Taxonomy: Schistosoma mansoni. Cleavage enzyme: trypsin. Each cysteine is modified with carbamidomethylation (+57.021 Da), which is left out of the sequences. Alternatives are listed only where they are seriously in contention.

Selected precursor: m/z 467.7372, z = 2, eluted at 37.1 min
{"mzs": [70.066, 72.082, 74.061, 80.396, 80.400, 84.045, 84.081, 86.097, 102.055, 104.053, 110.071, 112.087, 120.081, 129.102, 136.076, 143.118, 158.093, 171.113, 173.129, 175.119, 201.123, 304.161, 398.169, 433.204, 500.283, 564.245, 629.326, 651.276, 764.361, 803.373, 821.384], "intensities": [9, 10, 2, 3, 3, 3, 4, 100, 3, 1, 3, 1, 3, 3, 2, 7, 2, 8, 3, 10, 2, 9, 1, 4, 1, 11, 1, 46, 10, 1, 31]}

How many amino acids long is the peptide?
A total of 8 residues.

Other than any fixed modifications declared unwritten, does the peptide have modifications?
Nope.

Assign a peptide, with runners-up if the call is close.
LGLSMEER
Confidence: 99%
Next best: none in contention

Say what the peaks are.
84.045 immonium E-H2O, 86.097 immonium L/I, 102.055 immonium E, 104.053 immonium M, 112.087 immonium R-NH3, 143.118 a2, 158.093 y1-NH3, 171.113 b2, 173.129 int. LS-CO, 175.119 y1, 201.123 int. LS, 304.161 y2, 433.204 y3, 564.245 y4, 651.276 y5, 764.361 y6, 803.373 y7-H2O, 821.384 y7

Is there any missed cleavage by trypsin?
None.

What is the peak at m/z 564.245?
Ion y4 is the peak at m/z 564.245: the last 4 residues (MEER), charge 1+.

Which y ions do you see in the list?
y1, y2, y3, y4, y5, y6 and y7.

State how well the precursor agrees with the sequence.
The theoretical value, m/z 467.7368, yields a relative error of +0.9 ppm.